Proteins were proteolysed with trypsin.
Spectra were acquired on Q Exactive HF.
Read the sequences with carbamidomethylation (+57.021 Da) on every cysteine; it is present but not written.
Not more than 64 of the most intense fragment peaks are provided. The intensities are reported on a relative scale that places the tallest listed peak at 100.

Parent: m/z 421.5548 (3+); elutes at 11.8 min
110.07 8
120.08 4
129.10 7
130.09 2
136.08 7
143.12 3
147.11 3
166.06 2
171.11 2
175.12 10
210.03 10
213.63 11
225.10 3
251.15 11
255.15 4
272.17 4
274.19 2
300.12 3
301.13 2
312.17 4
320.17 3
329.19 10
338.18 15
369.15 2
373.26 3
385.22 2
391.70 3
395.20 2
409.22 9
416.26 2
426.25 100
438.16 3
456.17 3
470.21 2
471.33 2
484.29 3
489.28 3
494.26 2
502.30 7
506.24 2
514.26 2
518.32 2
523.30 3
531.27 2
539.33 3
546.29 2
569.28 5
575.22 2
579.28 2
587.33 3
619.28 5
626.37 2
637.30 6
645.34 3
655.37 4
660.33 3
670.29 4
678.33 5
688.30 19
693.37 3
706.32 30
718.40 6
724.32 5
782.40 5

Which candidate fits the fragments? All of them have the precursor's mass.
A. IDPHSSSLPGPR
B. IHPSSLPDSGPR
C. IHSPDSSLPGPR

C fits best. A count of matched b and y ions gives 9 for A, 4 for B and 11 for C.

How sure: firm, 99%
Peak labels:
imm H 110.07
y1 175.12
y4(2+) 213.63
int HS 225.10
b2 251.15
y2-NH3 255.15
y2 272.17
int SPD 300.12
y3-NH3 312.17
b3-H2O 320.17
y3 329.19
b3 338.18
y4-NH3 409.22
y4 426.25
y5 539.33
b6-H2O 619.28
y6 626.37
b6 637.30
b7-H2O 706.32
b7 724.32